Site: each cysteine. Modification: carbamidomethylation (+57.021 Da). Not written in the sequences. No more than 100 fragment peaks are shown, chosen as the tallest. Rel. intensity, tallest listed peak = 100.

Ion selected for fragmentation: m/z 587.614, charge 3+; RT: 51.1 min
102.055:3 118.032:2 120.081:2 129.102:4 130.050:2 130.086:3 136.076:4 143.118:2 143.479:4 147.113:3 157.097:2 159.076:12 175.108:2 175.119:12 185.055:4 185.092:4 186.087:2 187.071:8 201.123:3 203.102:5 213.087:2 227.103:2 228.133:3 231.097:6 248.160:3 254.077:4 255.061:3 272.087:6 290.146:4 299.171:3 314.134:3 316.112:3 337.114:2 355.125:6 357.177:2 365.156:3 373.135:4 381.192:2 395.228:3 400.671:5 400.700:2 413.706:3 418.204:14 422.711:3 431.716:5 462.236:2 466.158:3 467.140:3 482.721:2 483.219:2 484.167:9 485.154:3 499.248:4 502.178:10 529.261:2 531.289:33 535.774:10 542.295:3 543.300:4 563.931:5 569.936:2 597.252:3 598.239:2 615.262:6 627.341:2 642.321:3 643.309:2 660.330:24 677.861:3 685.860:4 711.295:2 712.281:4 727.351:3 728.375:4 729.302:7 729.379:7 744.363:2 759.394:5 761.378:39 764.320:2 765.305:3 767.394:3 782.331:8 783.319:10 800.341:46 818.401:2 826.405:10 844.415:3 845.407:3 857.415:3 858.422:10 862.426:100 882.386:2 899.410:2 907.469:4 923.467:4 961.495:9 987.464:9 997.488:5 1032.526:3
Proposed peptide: [+42.0106]-DNTELNAVTTELQDR (medium)
Neutral mass: 1759.820 Da
Assigned peaks: 175.119 = y1 +R, 290.146 = y2 +D, 418.204 = y3 +Q, 531.289 = y4 +L, 660.330 = y5 +E, 761.378 = y6 +T, 381.192 = y6²⁺, 862.426 = y7 +T, 431.716 = y7²⁺, 961.495 = y8 +V, 1032.526 = y9 +A, 272.087 = b2 +[+42.0106]-DN, 373.135 = b3 +T, 502.178 = b4 +E, 615.262 = b5 +L, 729.302 = b6 +N, 800.341 = b7 +A, 899.410 = b8 +V, 642.321 = y5-H2O, 643.309 = y5-NH3, 844.415 = y7-H2O, 422.711 = y7-H2O²⁺, 254.077 = b2-H2O, 255.061 = b2-NH3, 355.125 = b3-H2O, 484.167 = b4-H2O, 485.154 = b4-NH3, 597.252 = b5-H2O, 598.239 = b5-NH3, 711.295 = b6-H2O, 712.281 = b6-NH3, 782.331 = b7-H2O, 783.319 = b7-NH3, 882.386 = b8-NH3, 130.050 = a1, 175.108 = int(TT-CO), 185.092 = int(TT-H2O), 186.087 = int(NA), 201.123 = int(VT), 203.102 = int(TT), 213.087 = int(TE-H2O), 228.133 = int(LN), 231.097 = int(TE), 299.171 = int(LNA), 357.177 = int(ELN), 102.055 = immonium E

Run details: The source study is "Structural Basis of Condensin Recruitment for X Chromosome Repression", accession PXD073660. Origin (species): Caenorhabditis elegans. Recombinant proteins cross-linked with 0.5 mM BS3, cross-linked bands excised from SDS-PAGE, in-gel trypsin digest; Vanquish Neo with 50 cm µPAC Neo column, 60 min gradient; Orbitrap Ascend DDA, stepped HCD. Enzymatic digestion was performed using trypsin. Instrument | Orbitrap Ascend.